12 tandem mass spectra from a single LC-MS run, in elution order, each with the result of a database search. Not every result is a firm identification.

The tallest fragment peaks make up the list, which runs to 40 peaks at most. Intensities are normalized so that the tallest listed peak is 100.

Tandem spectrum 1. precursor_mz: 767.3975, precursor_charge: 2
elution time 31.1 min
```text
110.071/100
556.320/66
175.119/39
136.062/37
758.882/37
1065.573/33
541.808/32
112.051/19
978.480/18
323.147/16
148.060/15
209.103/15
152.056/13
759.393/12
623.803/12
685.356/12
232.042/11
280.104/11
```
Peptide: ANHEGALREPGNLR (fairly high, 90%)
Precursor error: -0.2 ppm
Measured neutral mass: 1532.780 Da
Order not fixed by the main ion series: A1-H3, G5-R8, P10-N12
Peak annotations:
175.119	y1
556.320	y5
685.356	y6
541.808	y10^2
323.147	b3
978.480	b9
623.803	b12^2
1065.573	y10-17
758.882	precursor-17^2
110.071	imm(H)

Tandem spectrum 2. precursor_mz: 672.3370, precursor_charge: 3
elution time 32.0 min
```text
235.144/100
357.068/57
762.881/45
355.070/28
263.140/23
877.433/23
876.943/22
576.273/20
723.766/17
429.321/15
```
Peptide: YVEVHRPLSQTEGENTR (low, 60%)
Measured neutral mass: 2013.989 Da
Peak annotations:
576.273	y5
762.881	y13^2
876.943	y15^2
263.140	b2
235.144	a2

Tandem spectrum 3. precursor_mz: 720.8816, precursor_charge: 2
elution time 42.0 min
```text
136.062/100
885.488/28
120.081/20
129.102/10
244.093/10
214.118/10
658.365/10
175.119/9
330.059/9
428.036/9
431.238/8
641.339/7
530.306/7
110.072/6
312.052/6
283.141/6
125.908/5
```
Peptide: GGVENVNLQVANAR (fairly high, 90%)
Precursor error: +0.4 ppm
Measured neutral mass: 1439.749 Da
Order not fixed by the main ion series: G1-V3, E4-V6, N7-L8, A11-A13
Peak annotations:
175.119	y1
431.238	y4
530.306	y5
658.365	y6
885.488	y8
214.118	b3
641.339	y6-17

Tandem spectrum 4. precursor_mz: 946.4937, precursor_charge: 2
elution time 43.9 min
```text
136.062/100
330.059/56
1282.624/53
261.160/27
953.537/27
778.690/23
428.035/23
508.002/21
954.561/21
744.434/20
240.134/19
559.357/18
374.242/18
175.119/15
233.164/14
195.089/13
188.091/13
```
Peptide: IFIVHGHDNDALQSVAR (fairly high, 90%)
Precursor error: +1.5 ppm
Measured neutral mass: 1890.973 Da
Order not fixed by the main ion series: I1-F2, V4-H5, G6-D10, A11-A16
Peak annotations:
175.119	y1
744.434	y7
1282.624	y12
261.160	b2
374.242	b3
233.164	a2

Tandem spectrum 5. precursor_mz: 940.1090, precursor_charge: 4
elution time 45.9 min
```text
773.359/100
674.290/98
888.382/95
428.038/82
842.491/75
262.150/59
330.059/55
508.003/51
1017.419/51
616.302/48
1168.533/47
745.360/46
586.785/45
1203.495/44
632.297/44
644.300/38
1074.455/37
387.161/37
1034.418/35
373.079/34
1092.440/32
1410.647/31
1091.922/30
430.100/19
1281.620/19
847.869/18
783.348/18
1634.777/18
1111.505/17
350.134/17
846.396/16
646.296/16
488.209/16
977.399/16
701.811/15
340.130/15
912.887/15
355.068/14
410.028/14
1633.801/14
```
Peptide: RDDTWVDEGEY[Phospho]EDDEEEYDDEEAARPQESR (high, 99%)
Precursor error: -1.7 ppm
Measured neutral mass: 3756.407 Da
Order not fixed by the main ion series: R1-D3, Y11-E12, D14-E16, E21-R25, P26-E28, S29-R30
Peak annotations:
262.150	y2
616.302	y5
586.785	y10^2
644.300	y11^2
701.811	y12^2
783.348	y13^2
847.869	y14^2
1034.418	y17^2
1091.922	y18^2
387.161	b3
488.209	b4
674.290	b5
773.359	b6
888.382	b7
1017.419	b8
1074.455	b9
1203.495	b10
646.296	a5
745.360	a6
355.068	internal EY[Phospho]-18
373.079	internal EY[Phospho]
430.100	internal GEY[Phospho]

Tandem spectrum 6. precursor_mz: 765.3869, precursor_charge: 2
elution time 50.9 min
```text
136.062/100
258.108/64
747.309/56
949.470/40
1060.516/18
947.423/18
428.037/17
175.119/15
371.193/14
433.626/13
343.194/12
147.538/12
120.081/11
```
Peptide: AADLVLTVPC[Carbamidomethyl]GEER (fairly high, 90%)
Precursor error: +2.4 ppm
Measured neutral mass: 1528.759 Da
Order not fixed by the main ion series: A1-D3, T7-V8, P9-E13
Peak annotations:
175.119	y1
747.309	y6
947.423	y8
1060.516	y9
258.108	b3
371.193	b4

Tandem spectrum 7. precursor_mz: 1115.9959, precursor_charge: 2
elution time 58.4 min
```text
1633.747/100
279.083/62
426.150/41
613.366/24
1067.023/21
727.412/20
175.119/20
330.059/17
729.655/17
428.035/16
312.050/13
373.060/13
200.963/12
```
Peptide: M[Oxidation]MFATPC[Carbamidomethyl]EEYEVNPVLER (low, 55%); MM[Oxidation]FATPC[Carbamidomethyl]EEYEVNPVLER (very low, 35%)
Measured neutral mass: 2229.977 Da
Peak annotations for the first candidate:
175.119	y1
613.366	y5
727.412	y6
1633.747	y13
279.083	b2
426.150	b3

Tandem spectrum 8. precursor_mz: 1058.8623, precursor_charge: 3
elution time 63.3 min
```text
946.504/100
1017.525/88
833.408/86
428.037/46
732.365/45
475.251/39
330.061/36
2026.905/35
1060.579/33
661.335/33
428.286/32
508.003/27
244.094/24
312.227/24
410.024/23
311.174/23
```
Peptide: IVVIQDHTATLYNEGGIDM[Oxidation]AALTAWQAEK (fairly high, 90%)
Precursor error: -1.7 ppm
Measured neutral mass: 3173.565 Da
Order not fixed by the main ion series: I1-V3, I4-A20, Q26-K29
Peak annotations:
475.251	y4
661.335	y5
732.365	y6
833.408	y7
946.504	y8
1017.525	y9
312.227	b3
1060.579	b10-18
244.094	internal QD

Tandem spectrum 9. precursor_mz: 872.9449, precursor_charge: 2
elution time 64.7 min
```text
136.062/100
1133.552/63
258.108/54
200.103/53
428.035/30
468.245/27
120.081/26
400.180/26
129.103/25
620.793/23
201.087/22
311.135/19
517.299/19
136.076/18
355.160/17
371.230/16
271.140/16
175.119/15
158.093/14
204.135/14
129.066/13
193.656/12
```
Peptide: AAGAELVGMEDLAEQIK (fairly high, 90%)
Precursor error: +2.3 ppm
Measured neutral mass: 1743.875 Da
Order not fixed by the main ion series: A1-G3, L6-V7, G8-A13, E14-K17
Peak annotations:
517.299	y4
1133.552	y10
200.103	b3
271.140	b4
400.180	b5
129.103	y1-18
371.230	y3-17
258.108	internal GAE

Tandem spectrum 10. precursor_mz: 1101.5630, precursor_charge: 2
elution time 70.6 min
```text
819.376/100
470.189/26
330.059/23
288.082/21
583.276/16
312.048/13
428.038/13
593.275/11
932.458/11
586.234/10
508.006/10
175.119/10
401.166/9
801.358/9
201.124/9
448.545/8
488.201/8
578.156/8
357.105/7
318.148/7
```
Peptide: DGDISILELNVTLPETEESK (fairly high, 90%)
Precursor error: +7.4 ppm
Measured neutral mass: 2201.111 Da
Order not fixed by the main ion series: D1-D3, I6-T12, P14-E15, T16-K20
Peak annotations:
593.275	y5
819.376	y7
932.458	y8
288.082	b3
401.166	b4
488.201	b5
801.358	y7-18
470.189	b5-18
583.276	b6-18
201.124	internal IS
586.234	internal PETEE

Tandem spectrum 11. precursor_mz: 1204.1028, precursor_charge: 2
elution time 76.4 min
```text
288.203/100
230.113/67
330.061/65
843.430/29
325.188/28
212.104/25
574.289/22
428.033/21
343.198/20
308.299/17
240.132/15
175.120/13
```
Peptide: GATLIGSGIETM[Oxidation]QQISMVGNDLR (very low, 35%); GATLIGSGIETMQQISM[Oxidation]VGNDLR (very low, 25%)
Measured neutral mass: 2406.191 Da
Peak annotations for the first candidate:
175.120	y1
288.203	y2
574.289	y5
230.113	b3
343.198	b4
212.104	b3-18
325.188	b4-18

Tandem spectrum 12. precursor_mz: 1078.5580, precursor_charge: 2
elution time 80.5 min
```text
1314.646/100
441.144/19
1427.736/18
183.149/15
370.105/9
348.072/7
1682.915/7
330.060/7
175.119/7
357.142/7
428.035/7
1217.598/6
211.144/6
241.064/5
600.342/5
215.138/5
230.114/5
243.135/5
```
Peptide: ESGTVAALLPGAFYFLNETR (fairly high, 90%)
Precursor error: +3.0 ppm
Measured neutral mass: 2155.101 Da
Order not fixed by the main ion series: E1-L8, G11-T19
Peak annotations:
175.119	y1
1217.598	y10
1314.646	y11
1427.736	y12
357.142	b4-18
183.149	internal LP-28
211.144	internal LP

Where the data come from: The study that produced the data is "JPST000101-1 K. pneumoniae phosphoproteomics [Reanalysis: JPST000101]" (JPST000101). Biological source: Klebsiella pneumoniae. Bacterial proteins digested, phosphopeptides enriched, analysed by LC-MS/MS on a TripleTOF 5600. Experimental condition: extract: phosphopeptide enrichment. Protein cleavage by trypsin. Acquisition instrument: TripleTOF 5600.